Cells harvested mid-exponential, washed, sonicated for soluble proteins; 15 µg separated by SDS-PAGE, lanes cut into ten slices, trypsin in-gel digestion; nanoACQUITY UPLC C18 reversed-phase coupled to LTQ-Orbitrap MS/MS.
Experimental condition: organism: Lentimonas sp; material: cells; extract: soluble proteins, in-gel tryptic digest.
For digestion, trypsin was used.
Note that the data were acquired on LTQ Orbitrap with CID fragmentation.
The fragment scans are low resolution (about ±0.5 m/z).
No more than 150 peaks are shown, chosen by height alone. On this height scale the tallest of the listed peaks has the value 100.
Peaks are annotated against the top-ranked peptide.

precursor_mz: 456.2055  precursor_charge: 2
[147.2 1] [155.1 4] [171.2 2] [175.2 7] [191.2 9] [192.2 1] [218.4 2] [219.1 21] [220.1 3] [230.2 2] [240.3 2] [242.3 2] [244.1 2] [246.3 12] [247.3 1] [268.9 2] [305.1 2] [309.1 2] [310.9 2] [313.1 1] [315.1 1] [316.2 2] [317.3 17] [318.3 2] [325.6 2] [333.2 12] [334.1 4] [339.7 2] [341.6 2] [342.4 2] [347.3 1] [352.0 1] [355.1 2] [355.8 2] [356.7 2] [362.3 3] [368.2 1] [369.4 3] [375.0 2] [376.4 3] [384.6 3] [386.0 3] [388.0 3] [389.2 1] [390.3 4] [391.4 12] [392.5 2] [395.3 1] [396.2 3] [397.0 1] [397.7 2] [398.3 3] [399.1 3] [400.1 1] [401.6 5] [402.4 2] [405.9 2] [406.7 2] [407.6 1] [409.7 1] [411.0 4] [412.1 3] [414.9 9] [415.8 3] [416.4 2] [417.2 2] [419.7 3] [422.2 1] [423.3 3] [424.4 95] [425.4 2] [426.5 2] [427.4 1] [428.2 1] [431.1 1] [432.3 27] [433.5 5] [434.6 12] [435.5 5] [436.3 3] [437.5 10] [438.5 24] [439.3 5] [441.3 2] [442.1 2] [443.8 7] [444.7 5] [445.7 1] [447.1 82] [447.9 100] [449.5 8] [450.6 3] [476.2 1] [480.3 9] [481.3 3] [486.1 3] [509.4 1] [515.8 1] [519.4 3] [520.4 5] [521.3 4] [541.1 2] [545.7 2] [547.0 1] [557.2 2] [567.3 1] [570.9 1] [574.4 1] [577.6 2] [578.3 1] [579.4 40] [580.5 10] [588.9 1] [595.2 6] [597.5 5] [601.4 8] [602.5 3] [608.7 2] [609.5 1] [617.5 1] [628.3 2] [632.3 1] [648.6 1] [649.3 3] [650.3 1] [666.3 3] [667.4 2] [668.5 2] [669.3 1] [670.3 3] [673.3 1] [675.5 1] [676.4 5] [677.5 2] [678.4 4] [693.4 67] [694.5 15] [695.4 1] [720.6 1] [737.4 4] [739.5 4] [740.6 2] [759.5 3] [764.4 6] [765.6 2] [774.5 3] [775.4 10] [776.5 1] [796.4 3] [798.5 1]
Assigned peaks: 175.2 y1, 191.2 a2, 219.1 b2, 246.3 y2, 317.3 y3, 333.2 b3, 432.3 y4, 433.5 y4 M+1, 447.1 precursor-H2O^2+, 480.3 b4, 481.3 b4 M+1, 579.4 y5, 580.5 y5 M+1, 595.2 b5, 649.3 b6-NH3, 650.3 b6-NH3 M+1, 666.3 b6, 693.4 y6, 694.5 y6 M+1, 737.4 b7, 764.4 y7, 765.6 y7 M+1
Interpretation: M(ox)ANFDAAR
Reliability: 0.99
Runners-up: none
Mods: oxidation on M1 | Calculated mass: 910.3967 Da | Bond coverage: 7 of 7 | Order not shown by the fragments: none